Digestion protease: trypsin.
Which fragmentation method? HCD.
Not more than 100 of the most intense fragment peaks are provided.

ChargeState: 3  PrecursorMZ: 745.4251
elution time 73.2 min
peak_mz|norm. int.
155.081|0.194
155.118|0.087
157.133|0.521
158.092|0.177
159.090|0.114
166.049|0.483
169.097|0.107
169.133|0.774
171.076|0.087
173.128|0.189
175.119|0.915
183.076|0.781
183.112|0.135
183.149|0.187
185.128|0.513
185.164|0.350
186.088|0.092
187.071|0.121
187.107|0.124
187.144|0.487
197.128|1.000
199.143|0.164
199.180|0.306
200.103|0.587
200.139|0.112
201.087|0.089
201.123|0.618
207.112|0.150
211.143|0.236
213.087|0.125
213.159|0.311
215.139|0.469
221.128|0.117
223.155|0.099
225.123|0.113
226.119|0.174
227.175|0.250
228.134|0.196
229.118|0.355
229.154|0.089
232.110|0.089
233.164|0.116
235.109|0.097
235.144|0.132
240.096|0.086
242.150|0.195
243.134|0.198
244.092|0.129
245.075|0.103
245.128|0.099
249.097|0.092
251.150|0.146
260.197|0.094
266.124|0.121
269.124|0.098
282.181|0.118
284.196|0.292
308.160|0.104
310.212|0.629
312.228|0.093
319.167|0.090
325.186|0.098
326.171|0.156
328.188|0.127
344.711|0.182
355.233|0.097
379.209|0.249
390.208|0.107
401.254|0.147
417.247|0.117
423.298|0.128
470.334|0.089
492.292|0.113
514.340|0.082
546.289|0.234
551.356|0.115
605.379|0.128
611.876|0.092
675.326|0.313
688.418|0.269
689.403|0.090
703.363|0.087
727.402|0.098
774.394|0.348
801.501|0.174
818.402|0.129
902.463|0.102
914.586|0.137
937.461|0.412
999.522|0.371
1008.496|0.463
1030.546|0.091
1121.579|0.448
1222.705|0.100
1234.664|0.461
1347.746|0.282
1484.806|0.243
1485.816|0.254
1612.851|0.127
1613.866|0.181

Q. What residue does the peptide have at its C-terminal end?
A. It is arginine (R).

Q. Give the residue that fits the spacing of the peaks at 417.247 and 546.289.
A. Peak-to-peak difference 129.042; matches glutamate (E), residue mass 129.043.

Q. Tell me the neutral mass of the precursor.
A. M = (m/z − 1.00728) × 3 = 2233.253 Da.

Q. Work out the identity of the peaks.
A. 175.12 -> y1 +R, 417.25 -> y3 +IE, 546.29 -> y4 +E, 675.33 -> y5 +E, 774.39 -> y6 +V, 937.46 -> y7 +Y, 1008.50 -> y8 +A, 1121.58 -> y9 +L, 1234.66 -> y10 +L, 1347.75 -> y11 +L, 1484.81 -> y12 +H, 1612.85 -> y13 +Q, 200.10 -> b2 +AQ, 158.09 -> y1-17, 183.08 -> b2-17, 492.29 -> b9-17(2+), 310.21 -> int. PVL, 325.19 -> int. QPV, 355.23 -> int. LLQ, 379.21 -> int. LQH, 423.30 -> int. PVLL, 551.36 -> int. PVLLQ, 1485.82 -> y12+i, 1613.87 -> y13+i

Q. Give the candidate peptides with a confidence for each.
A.
#1 AQPVLLQHLLLAYVEEIER, 99%